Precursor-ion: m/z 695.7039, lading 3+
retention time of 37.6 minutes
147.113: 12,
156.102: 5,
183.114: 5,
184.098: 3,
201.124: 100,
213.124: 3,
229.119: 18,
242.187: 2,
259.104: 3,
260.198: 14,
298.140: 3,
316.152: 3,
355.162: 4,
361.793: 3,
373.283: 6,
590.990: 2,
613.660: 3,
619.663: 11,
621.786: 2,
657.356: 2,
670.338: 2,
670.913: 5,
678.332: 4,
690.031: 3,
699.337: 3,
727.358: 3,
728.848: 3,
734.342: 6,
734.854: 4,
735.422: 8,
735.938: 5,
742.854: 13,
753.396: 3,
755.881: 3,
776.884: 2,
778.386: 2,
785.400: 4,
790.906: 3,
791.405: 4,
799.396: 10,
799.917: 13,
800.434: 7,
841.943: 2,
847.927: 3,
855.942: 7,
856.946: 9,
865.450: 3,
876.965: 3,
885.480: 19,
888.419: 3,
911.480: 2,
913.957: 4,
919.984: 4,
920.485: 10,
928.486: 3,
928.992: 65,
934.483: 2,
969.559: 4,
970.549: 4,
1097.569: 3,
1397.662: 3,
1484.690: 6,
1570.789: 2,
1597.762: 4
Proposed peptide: DLSGNEESKRPENLE[Methyl]ILK [speculative] / DLSGNEESKRPE[Methyl]NLEILK [speculative]
Same sequence; the site is what is uncertain.
Annotated peaks (first sequence): 147.113 y1+ | 201.124 a2+ | 229.119 b2+ | 242.187 y2-H2O+ | 259.104 int(SGN) | 260.198 y2+ | 298.140 b3-H2O+ | 316.152 b3+ | 355.162 b4-H2O+ | 373.283 y3+ | 619.663 y16+++ | 657.356 y17+++ | 690.031 parent-NH3+++ | 735.422 y12++ | 876.965 y15-NH3++ | 885.480 y15++ | 919.984 y16-H2O++ | 920.485 y16-NH3++ | 928.992 y16++ | 969.559 y8+

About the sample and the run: Taxon: Dictyostelium discoideum. Peptides were generated by digestion with trypsin. Spectra from Q Exactive, fragmentation method HCD.